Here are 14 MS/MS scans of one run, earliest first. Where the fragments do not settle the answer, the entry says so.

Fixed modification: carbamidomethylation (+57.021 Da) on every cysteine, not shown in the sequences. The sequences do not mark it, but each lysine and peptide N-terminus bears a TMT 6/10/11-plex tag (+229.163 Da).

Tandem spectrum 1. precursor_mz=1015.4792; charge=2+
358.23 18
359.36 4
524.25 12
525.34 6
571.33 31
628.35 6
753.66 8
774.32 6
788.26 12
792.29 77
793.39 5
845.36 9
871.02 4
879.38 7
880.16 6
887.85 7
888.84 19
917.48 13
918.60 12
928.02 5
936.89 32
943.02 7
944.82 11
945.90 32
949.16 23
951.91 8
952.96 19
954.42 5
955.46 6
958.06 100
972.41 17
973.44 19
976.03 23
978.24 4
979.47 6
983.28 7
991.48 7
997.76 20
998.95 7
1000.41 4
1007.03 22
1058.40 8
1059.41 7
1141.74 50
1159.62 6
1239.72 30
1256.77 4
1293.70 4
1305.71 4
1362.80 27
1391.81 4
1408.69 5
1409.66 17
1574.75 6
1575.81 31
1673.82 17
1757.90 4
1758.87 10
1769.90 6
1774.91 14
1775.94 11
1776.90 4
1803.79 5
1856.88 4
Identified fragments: 628.35 -> y5, 972.41 -> y9, 1408.69 -> y13, 1575.81 -> y14 +S[+79.9663], 358.23 -> b1 +Q, 1058.40 -> b7, 871.02 -> b14++, 954.42 -> y9-H2O, 955.46 -> y9-NH3, 1293.70 -> y12-H2O, 1391.81 -> y13-NH3, 1574.75 -> y15-H3PO4, 524.25 -> b3-H3PO4, 845.36 -> b6-H3PO4, 1757.90 -> b15-H3PO4, 879.38 -> b15-H3PO4++, 788.26 -> b5-H2O or y14++, 359.36 -> b1 M+1, 525.34 -> b3-H3PO4 M+1
Rank 1: QPS[+79.9663]PSHDGSLSPLQDR (high)
Cleavages seen: 6 of 15
Protein match: Protein phosphatase 1 regulatory subunit 14A (PPP1R14A, Q96A00)
Protein's organism: Homo sapiens
Neutral mass: 2028.944 Da
Order taken from the database: P4-D7, G8-S11, P12-Q14, D15-R16

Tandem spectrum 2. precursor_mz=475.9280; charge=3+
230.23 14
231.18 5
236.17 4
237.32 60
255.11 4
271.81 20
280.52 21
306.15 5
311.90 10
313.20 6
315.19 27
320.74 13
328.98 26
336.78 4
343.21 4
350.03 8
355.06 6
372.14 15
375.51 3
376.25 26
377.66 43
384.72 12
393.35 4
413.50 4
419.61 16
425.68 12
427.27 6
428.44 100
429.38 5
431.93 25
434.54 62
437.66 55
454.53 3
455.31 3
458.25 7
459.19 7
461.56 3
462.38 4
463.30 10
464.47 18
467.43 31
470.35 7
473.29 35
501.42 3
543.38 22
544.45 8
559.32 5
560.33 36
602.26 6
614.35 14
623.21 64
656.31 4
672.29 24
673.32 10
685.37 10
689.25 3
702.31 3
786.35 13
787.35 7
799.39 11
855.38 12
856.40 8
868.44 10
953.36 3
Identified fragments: 376.25 -> y1 +K, 473.29 -> y2 +P, 237.32 -> y2++, 463.30 -> y6++, 343.21 -> b1 +I, 501.42 -> b3 +GT, 689.25 -> b5 +ST, 953.36 -> b7 +S[+79.9663]P, 855.38 -> b7-H3PO4, 315.19 -> a1, 372.14 -> a2, 419.61 -> y5++ or b6-H2O++, 428.44 -> b7-H3PO4++ or b6++
Rank 1: IGTSTS[+79.9663]PPK (low); IGTS[+79.9663]TSPPK (very low); IGTST[+79.9663]SPPK (very low); LTVENS[+79.9663]PK (very low)
Protein match: Protein SERAC1 (SERAC1, Q96JX3)
Protein's organism: Homo sapiens
Neutral mass: 1424.762 Da

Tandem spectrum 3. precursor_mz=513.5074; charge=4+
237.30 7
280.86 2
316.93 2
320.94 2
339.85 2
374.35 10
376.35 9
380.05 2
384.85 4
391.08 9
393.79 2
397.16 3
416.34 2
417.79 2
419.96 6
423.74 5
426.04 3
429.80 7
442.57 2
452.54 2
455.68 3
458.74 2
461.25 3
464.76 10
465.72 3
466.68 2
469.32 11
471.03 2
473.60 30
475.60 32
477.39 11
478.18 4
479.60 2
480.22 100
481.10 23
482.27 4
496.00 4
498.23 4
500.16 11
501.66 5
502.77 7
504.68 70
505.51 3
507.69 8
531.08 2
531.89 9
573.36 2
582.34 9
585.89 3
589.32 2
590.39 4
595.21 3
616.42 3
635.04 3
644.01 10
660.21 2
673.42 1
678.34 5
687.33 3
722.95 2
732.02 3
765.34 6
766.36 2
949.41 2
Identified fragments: 376.35 -> y1 +K, 644.01 -> y9++, 687.33 -> y10++ +S, 480.22 -> b2 +YS, 678.34 -> b4 +PT, 765.34 -> b5 +S, 496.00 -> y7-H3PO4++, 481.10 -> b2 M+1, 766.36 -> b5 M+1
Rank 1: YSPTSPTYSPTS[+79.9663]PK (low); YSPTSPTYS[+79.9663]PTSPK (very low); YSPTSPTYSPT[+79.9663]SPK (very low)
Protein match: DNA-directed RNA polymerase II subunit RPB1 (POLR2A, P24928)
Protein's organism: Homo sapiens
Neutral mass: 2050.000 Da

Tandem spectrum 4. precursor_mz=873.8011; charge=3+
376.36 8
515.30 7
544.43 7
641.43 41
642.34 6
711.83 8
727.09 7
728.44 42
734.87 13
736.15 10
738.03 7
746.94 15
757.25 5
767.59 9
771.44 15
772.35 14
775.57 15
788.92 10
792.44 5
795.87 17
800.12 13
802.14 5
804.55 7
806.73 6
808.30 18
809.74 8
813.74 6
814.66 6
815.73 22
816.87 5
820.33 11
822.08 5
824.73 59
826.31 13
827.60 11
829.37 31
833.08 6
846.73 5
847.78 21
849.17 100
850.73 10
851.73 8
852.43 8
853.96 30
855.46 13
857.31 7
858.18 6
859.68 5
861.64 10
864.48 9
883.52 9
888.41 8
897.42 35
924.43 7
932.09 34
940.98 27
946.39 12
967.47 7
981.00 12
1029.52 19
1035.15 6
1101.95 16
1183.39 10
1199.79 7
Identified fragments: 376.36 -> y1 +K, 544.43 -> y3 +PA, 641.43 -> y4 +P, 728.44 -> y5 +S, 827.60 -> y6 +V, 767.59 -> y12++, 795.87 -> y13++ +G, 967.47 -> y16++ +EVD, 815.73 -> b3 +KVE, 515.30 -> b5++ +VD, 946.39 -> b13++, 746.94 -> y13-H3PO4++, 804.55 -> y14-H3PO4++, 736.15 -> b10-H3PO4++, 940.98 -> b14-H3PO4++, 981.00 -> b14-H2O++, 897.42 -> b12++ or b13-H3PO4++, 1029.52 -> b5 or b15-H2O++, 642.34 -> y4 M+1, 816.87 -> b3 M+1
Rank 1: KVEVDGSLS[+79.9663]DSHVSPPAK (very low); KVEVDGSLSDS[+79.9663]HVSPPAK (very low); KVEVDGS[+79.9663]LSDSHVSPPAK (very low)
Protein match: ATPase family AAA domain-containing protein 2B (ATAD2B, Q9ULI0)
Protein's organism: Homo sapiens
Neutral mass: 2618.381 Da

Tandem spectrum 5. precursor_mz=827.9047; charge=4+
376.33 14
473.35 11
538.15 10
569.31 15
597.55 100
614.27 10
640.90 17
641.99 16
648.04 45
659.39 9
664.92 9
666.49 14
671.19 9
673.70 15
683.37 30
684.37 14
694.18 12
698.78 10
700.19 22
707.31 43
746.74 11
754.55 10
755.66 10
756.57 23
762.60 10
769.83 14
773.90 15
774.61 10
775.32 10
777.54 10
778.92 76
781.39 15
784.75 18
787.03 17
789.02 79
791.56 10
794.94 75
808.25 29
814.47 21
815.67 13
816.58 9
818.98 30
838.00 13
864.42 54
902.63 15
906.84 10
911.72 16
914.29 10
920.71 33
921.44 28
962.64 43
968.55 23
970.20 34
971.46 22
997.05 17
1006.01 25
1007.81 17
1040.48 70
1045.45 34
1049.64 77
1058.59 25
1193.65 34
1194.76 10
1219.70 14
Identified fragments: 569.31 -> y5, 683.37 -> y6 +N, 968.55 -> y9 +GLD, 1193.65 -> y11 +PQ, 597.55 -> y11++, 640.90 -> y12++ +S, 791.56 -> y15++ +ITS, 864.42 -> b14++, 920.71 -> b15++ +I, 971.46 -> b16++ +T, 1058.59 -> b18++ +SS, 781.39 -> y7-NH3, 962.64 -> b16-H2O++, 1049.64 -> b18-H2O++, 684.37 -> y6 M+1, 1194.76 -> y11 M+1
Rank 1: QPPGTQQSHSS[+79.9663]PGEITSSPQGLDNPALLR (low); QPPGTQQS[+79.9663]HSSPGEITSSPQGLDNPALLR (very low); QPPGT[+79.9663]QQSHSSPGEITSSPQGLDNPALLR (very low); QPPGTQQSHS[+79.9663]SPGEITSSPQGLDNPALLR (very low)
Protein match: Protein DDI1 homolog 2 (DDI2, Q5TDH0)
Protein's organism: Homo sapiens
Neutral mass: 3307.590 Da

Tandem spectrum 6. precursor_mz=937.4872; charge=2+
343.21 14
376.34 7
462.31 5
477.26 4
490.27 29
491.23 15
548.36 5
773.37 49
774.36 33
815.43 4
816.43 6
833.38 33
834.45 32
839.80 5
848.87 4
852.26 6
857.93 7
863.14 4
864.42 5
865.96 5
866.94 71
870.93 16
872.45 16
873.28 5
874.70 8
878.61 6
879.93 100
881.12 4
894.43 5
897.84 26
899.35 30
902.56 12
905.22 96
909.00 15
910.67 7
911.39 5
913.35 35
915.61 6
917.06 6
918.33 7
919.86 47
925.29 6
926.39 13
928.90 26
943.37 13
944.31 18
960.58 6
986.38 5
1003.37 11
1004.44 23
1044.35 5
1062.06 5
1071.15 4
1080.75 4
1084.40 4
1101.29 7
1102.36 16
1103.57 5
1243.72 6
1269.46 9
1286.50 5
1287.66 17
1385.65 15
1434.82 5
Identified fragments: 376.34 -> y1 +K, 477.26 -> y2 +T, 548.36 -> y3 +A, 833.38 -> y6 +PST, 1287.66 -> y10, 343.21 -> b1 +L, 490.27 -> b2 +F, 773.37 -> b5 +PAD, 815.43 -> y6-H2O, 816.43 -> y6-NH3, 902.56 -> y7-H3PO4, 1084.40 -> y8-NH3, 1269.46 -> y10-H2O, 1286.50 -> y11-H3PO4, 943.37 -> b7-H3PO4, 462.31 -> a2
Rank 1: LFPADTS[+79.9663]PSTATK (moderate); LFPADTSPS[+79.9663]TATK (very low); LFPADTSPST[+79.9663]ATK (very low)
Protein match: Zinc finger CCHC domain-containing protein 8 (ZCCHC8, Q6NZY4)
Protein's organism: Homo sapiens
Neutral mass: 1872.960 Da

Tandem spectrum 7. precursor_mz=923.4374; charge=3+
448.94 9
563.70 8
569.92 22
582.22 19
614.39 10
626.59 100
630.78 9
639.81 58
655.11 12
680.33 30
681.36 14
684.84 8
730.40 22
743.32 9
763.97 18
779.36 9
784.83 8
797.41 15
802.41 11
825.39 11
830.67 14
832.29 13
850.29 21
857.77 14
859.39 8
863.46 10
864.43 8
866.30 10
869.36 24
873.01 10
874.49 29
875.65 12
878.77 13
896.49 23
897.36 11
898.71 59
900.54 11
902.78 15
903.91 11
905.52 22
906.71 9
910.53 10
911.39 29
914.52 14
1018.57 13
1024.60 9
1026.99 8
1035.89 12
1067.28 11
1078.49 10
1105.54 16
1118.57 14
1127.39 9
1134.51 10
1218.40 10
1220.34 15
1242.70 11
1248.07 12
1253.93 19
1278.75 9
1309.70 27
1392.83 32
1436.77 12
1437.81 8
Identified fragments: 680.33 -> y6, 779.36 -> y7 +V, 866.30 -> y8 +S, 1278.75 -> y14, 639.81 -> y14++, 730.40 -> y15++ +T[+79.9663], 832.29 -> y17++ +GF, 1127.39 -> y23++, 614.39 -> b4, 743.32 -> b5 +E, 1018.57 -> b8 +SST, 1105.54 -> b9 +S, 1309.70 -> b11 +GF, 1392.83 -> b12-H3PO4, 859.39 -> b17-H3PO4++, 802.41 -> b15-H3PO4++ or a6, 681.36 -> y6 M+1
Rank 1: ATLVESSTSGFT[+79.9663]PGGGGSSVSM[+15.9949]IASR (high)
Cleavages seen: 10 of 25
Protein match: Nuclear autoantigenic sperm protein (NASP, P49321)
Protein's organism: Homo sapiens
Neutral mass: 2767.290 Da
Order taken from the database: A1-L3, S6-T8, G10-F11, P13-S18, S21-R26

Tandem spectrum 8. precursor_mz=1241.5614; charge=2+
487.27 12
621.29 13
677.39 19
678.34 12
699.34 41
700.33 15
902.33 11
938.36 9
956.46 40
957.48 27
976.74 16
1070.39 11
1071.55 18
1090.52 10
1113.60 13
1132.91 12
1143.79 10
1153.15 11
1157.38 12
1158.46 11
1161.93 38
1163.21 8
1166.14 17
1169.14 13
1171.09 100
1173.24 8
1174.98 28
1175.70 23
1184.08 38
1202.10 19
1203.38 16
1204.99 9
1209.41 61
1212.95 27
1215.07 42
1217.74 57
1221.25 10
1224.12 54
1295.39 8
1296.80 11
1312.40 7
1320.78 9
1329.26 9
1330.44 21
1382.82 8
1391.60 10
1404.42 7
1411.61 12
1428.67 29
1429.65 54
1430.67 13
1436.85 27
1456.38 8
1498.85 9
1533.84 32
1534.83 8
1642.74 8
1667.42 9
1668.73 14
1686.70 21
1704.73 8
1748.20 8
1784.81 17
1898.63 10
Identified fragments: 1157.38 -> y9, 1898.63 -> y16, 487.27 -> b3 +LGS, 699.34 -> b5 +PD, 1071.55 -> b9, 956.46 -> b8-H2O, 1070.39 -> y8 or y19++, 1411.61 -> y11 or b13-H3PO4, 700.33 -> b5 M+1, 957.48 -> b8-H2O M+1
Rank 1: LGSPDSTSPSS[+79.9663]SPTFWNYSR (very low); LGSPDSTSPSSS[+79.9663]PTFWNYSR (very low); LGSPDSTS[+79.9663]PSSSPTFWNYSR (very low); LGSPDS[+79.9663]TSPSSSPTFWNYSR (very low)
Neutral mass: 2481.108 Da

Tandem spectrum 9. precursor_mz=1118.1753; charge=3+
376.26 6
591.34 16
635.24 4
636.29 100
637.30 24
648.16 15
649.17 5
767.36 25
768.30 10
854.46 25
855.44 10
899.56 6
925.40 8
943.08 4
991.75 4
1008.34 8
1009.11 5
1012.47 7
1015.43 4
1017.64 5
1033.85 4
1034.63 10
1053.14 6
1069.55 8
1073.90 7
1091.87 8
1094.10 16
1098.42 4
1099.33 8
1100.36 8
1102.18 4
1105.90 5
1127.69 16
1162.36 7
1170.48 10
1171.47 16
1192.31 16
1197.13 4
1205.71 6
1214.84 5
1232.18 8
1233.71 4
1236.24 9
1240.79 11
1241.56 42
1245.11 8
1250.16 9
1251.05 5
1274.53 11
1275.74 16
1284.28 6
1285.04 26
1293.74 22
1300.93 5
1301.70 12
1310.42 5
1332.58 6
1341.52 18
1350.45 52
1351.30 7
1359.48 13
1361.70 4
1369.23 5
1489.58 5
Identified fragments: 376.26 -> y1 +K, 636.29 -> y3 +PY, 767.36 -> y4 +M, 854.46 -> y5 +S, 925.40 -> y6 +A, 1012.47 -> y7 +S, 1099.33 -> y8 +S, 1170.48 -> y9 +A, 591.34 -> b3 +TEM, 648.16 -> b4 +G, 1274.53 -> b10, 1361.70 -> b11 +S, 991.75 -> b17++, 1091.87 -> b19++ +SI, 1127.69 -> b20++ +A, 1171.47 -> b21++ +S, 1250.16 -> b23++ +SA, 1293.74 -> b24++ +S, 1359.48 -> b25++ +M, 1332.58 -> y25-H3PO4++, 1008.34 -> b8-H3PO4, 899.56 -> b16-H3PO4++, 943.08 -> b17-H3PO4++, 1350.45 -> b25-H2O++, 637.30 -> y3 M+1, 649.17 -> b4 M+1, 768.30 -> y4 M+1
Rank 1: TEMGPPPS[+79.9663]PASTCSDASSIASSASMPYK (high); TEMGPPPSPAS[+79.9663]TCSDASSIASSASMPYK (very low)
Cleavages seen: 13 of 27
Protein match: E3 ubiquitin-protein ligase UBR5 (UBR5, O95071)
Protein's organism: Homo sapiens
Neutral mass: 3351.504 Da
Order taken from the database: T1-M3, P5-A10, T12-S17, S18-I19, P26-Y27

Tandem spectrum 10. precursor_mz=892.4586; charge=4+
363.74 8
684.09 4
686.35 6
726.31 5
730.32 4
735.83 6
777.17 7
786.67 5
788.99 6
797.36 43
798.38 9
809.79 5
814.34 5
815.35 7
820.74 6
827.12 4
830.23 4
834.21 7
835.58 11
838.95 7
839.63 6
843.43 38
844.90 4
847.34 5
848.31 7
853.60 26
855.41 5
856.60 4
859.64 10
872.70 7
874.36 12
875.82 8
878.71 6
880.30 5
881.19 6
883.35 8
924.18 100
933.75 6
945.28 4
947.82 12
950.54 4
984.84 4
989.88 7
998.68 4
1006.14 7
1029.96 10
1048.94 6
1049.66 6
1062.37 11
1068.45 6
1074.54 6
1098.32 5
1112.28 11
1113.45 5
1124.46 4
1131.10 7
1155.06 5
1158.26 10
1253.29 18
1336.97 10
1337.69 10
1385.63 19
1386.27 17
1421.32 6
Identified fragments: 843.43 -> y16++, 998.68 -> y18++ +ET[+79.9663], 1048.94 -> y19++ +T, 1253.29 -> y23++, 859.64 -> y24+++ +A, 1385.63 -> y26++ +PP, 924.18 -> y26+++, 1421.32 -> y27++ +A, 947.82 -> y27+++, 726.31 -> b5, 797.36 -> b6 +A, 1062.37 -> b9 +PPA, 853.60 -> y24-H2O+++, 1336.97 -> y26-H3PO4++ or y25++, 798.38 -> b6 M+1
Rank 1: TAPVQAPPAPVIVTET[+79.9663]PEPAMTSGVYRPPGAR (moderate); TAPVQAPPAPVIVTETPEPAMTSGVY[+79.9663]RPPGAR (very low)
Protein match: Protein CDV3 homolog (CDV3, Q9UKY7)
Protein's organism: Homo sapiens
Neutral mass: 3565.805 Da

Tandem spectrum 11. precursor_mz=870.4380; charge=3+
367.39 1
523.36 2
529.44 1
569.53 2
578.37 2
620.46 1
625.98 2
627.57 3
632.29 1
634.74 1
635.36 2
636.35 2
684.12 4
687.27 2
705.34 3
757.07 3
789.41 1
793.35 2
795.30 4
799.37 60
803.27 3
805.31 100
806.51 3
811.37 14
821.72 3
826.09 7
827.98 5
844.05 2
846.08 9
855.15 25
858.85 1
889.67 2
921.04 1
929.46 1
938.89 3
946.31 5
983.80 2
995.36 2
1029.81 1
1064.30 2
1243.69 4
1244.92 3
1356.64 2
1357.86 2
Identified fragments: 1243.69 -> y12, 757.07 -> y14++ +RL, 855.15 -> y16++ +PV, 938.89 -> y17++ +S[+79.9663], 846.08 -> b12++, 946.31 -> y18-H3PO4++, 636.35 -> b4-H3PO4, 803.27 -> b5-H3PO4, 578.37 -> b8-H3PO4++
Rank 1: HSS[+79.9663]IS[+79.9663]PVRLPLNSSLGAELSR (moderate); HS[+79.9663]SIS[+79.9663]PVRLPLNSSLGAELSR (very low)
Protein match: Cyclin-dependent kinase 12 (CDK12, Q9NYV4)
Protein's organism: Homo sapiens
Neutral mass: 2608.292 Da

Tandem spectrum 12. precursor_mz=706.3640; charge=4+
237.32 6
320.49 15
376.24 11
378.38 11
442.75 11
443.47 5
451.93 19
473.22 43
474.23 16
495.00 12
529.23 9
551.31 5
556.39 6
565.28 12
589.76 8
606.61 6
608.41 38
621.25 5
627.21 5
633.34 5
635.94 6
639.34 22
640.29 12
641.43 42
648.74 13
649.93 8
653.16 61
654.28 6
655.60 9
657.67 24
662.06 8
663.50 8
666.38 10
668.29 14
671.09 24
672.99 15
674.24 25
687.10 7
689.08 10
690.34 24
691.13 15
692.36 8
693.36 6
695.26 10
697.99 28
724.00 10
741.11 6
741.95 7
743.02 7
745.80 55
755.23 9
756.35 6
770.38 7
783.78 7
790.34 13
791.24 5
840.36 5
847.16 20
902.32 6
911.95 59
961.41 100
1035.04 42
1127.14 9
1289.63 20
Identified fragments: 376.24 -> y1 +K, 473.22 -> y2 +P, 237.32 -> y2++, 755.23 -> y4 +TT[+79.9663], 378.38 -> y4++, 451.93 -> y5++ +F, 529.23 -> b2 +WI, 790.34 -> b10++, 847.16 -> b11++ +L, 961.41 -> b13++ +EV, 556.39 -> y3-H3PO4, 608.41 -> b3-H2O, 911.95 -> b12++ or b13-H3PO4++, 474.23 -> y2 M+1
Rank 1: WIPGAADDS[+79.9663]KLEVFTT[+79.9663]PK (high)
Cleavages seen: 7 of 17
Protein match: Protein ELYS (AHCTF1, Q8WYP5)
Protein's organism: Homo sapiens
Neutral mass: 2821.427 Da
Order taken from the database: W1-I2, P3-K10, E12-V13, T15-T16

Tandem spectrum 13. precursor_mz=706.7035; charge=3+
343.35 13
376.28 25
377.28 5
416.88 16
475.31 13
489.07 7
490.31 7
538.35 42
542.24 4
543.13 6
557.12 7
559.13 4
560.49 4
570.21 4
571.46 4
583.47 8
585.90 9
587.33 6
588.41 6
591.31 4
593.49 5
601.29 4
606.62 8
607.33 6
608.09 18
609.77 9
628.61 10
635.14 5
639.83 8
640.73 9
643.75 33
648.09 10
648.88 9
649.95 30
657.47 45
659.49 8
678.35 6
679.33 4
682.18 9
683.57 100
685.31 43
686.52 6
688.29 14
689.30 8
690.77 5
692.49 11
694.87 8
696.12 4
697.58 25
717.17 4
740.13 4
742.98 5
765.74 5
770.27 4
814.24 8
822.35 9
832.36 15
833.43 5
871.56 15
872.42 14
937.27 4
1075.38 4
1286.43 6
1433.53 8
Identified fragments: 376.28 -> y1 +K, 475.31 -> y2 +V, 685.31 -> y4 +PL, 343.35 -> y4++, 832.36 -> y5 +F, 416.88 -> y5++, 649.95 -> y9++, 542.24 -> b3 +NPT, 587.33 -> b8++, 1286.43 -> b9 +I, 643.75 -> b9++, 1433.53 -> b10 +F, 765.74 -> b11++ +P, 822.35 -> b12++ +L, 640.73 -> y9-H2O++, 740.13 -> y11-H3PO4++, 1075.38 -> b8-H3PO4, 377.28 -> y1 M+1, 833.43 -> y5 M+1
Rank 1: NPTT[+79.9663]PSS[+79.9663]VIFPLVK (low); NPTT[+79.9663]PS[+79.9663]SVIFPLVK (very low); NPT[+79.9663]TPSS[+79.9663]VIFPLVK (very low); NPTTPS[+79.9663]S[+79.9663]VIFPLVK (very low)
Protein match: Mis18-binding protein 1 (MIS18BP1, Q6P0N0)
Protein's organism: Homo sapiens
Neutral mass: 2117.089 Da

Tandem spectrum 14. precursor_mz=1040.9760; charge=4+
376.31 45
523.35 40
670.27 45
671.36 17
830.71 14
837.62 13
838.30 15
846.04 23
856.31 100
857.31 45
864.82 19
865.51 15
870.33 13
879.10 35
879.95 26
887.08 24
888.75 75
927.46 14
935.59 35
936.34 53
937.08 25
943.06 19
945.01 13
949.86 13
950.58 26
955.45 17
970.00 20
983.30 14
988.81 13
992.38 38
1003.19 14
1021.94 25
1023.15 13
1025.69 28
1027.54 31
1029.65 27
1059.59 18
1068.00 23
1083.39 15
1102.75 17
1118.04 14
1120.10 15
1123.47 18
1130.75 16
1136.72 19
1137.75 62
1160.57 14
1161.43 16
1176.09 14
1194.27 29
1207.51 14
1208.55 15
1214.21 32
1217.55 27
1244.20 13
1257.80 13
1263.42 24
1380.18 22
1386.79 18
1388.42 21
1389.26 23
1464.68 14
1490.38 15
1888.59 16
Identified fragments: 376.31 -> y1 +K, 523.35 -> y2 +F, 670.27 -> y3 +F, 856.31 -> y5 +GE, 955.45 -> y6 +V, 1386.79 -> y10, 1244.20 -> y21++, 935.59 -> b7, 1888.59 -> b15, 945.01 -> b15++, 1068.00 -> b17++ +FV, 1160.57 -> b19++ +QG, 1388.42 -> b24++, 1083.39 -> y7 or b18-H3PO4++, 671.36 -> y3 M+1, 857.31 -> y5 M+1
Rank 1: TDADSESDNS[+79.9663]DNNTIFVQGLGEGVSTDQVGEFFK (very low); TDADS[+79.9663]ESDNSDNNTIFVQGLGEGVSTDQVGEFFK (very low); TDADSES[+79.9663]DNSDNNTIFVQGLGEGVSTDQVGEFFK (very low); T[+79.9663]DADSESDNSDNNTIFVQGLGEGVSTDQVGEFFK (very low)
Protein match: TATA-binding protein-associated factor 2N (TAF15, Q92804)
Protein's organism: Homo sapiens
Neutral mass: 4159.875 Da

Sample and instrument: Sample source (organism): Homo sapiens. The study examines how short (3 h) amino acid withdrawal remodels the phosphoproteome of cytosolic and nuclear fractions of HEK293T cells. Fractionated samples from fed and starved cells were combined by TMT labelling, enriched for phosphopeptides and split into high-pH fractions. Experimental condition: strain: HEK293T; material: cells; extract: phosphopeptide enrichment (Fe-NTA); fraction: 6. The digesting enzyme was trypsin. MS instrument: Orbitrap Fusion Lumos | fragmentation: CID. Fragments were measured at unit resolution, so match them within 0.5 m/z.